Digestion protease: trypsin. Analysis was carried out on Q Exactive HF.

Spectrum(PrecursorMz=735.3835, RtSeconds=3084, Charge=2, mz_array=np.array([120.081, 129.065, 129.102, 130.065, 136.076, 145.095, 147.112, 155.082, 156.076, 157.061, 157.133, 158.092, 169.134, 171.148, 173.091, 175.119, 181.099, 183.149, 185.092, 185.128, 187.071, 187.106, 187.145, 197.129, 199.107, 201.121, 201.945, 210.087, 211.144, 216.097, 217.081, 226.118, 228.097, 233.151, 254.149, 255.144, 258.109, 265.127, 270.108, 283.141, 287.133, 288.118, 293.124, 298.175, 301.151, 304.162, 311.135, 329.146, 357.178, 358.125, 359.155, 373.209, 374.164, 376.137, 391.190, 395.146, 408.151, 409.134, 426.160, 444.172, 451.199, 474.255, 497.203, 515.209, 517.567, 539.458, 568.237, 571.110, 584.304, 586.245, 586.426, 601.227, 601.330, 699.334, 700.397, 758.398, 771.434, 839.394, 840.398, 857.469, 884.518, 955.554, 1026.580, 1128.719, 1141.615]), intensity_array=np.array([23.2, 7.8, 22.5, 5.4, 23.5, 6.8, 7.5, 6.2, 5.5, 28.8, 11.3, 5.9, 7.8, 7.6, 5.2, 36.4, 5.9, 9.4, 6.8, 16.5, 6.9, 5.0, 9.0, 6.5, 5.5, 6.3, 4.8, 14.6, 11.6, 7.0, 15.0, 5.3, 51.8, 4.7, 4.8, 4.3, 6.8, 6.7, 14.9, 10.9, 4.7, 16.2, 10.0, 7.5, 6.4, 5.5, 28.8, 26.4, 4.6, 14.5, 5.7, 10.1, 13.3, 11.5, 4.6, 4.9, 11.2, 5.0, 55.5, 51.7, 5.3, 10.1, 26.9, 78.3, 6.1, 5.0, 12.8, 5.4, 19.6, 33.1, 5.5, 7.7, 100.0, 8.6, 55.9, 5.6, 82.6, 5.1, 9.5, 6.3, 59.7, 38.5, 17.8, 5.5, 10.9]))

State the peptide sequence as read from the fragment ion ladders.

Taking the precursor at m/z 735.3835 with its charge of 2+, we get a neutral mass of 1468.752 Da.

The y series goes from the C-terminus, and its starting value is water plus a proton (19.018):
y1 175.119: +156.101 = R
y2 304.162: +129.043 = E
y3 391.190: +87.028 = S
y5 601.330: +210.140 = a gap, perhaps L/I + P
y6 700.397: +99.067 = V
y7 771.434: +71.037 = A
y8 884.518: +113.084 = L/I
y9 955.554: +71.036 = A
y? 1141.615: +186.061 = a gap, perhaps W, or A + D, or E + G
From the end of the y ladder to the whole peptide (MH+): 328.14 = an open gap

b-ion series, N-terminus onward, starting at 1.007 (a proton):
b1 157.061: +156.054 = Q with the terminal +27.99
b2 228.097: +71.036 = A
b3 329.146: +101.049 = T
b4 444.172: +115.026 = D
b5 515.209: +71.037 = A
b6 586.245: +71.036 = A
b7 699.334: +113.089 = L/I

Together the steps give [+27.9949]-QATDAALAV[210.140]SER, with each open stretch written as its mass. Read L as L or I.

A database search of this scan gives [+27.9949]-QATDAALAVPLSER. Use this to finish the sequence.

PL accounts for the 210.140 gap (calc. 210.137).
Total: 1468.752 Da calculated, 1468.752 Da from the precursor.

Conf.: strong, 90%
Fragment ions:
- 129.07: a(1)
- 145.10: int(AT-CO)
- 155.08: int(AT-H2O)
- 157.06: b(1)
- 157.13: int(AL-CO)
- 158.09: y(1)-NH3
- 169.13: int(VP-CO)
- 173.09: int(AT)
- 175.12: y(1)
- 183.15: int(PL-CO)
- 185.13: int(AL)
- 187.07: int(DA)
- 197.13: int(VP)
- 201.12: int(LS)
- 210.09: b(2)-H2O
- 211.14: int(PL)
- 217.08: int(TD)
- 228.10: b(2)
- 258.11: int(DAA)
- 270.11: int(ATD-H2O)
- 287.13: y(2)-NH3
- 288.12: int(ATD)
- 298.18: int(PLS)
- 301.15: a(3)
- 304.16: y(2)
- 311.14: b(3)-H2O
- 329.15: b(3)
- 359.16: int(ATDA)
- 374.16: y(3)-NH3
- 391.19: y(3)
- 426.16: b(4)-H2O
- 444.17: b(4)
- 497.20: b(5)-H2O
- 515.21: b(5)
- 568.24: b(6)-H2O
- 584.30: y(5)-NH3
- 586.25: b(6)
- 601.33: y(5)
- 699.33: b(7)
- 700.40: y(6)
- 771.43: y(7)
- 884.52: y(8)
- 955.55: y(9)
- 1141.62: y(11)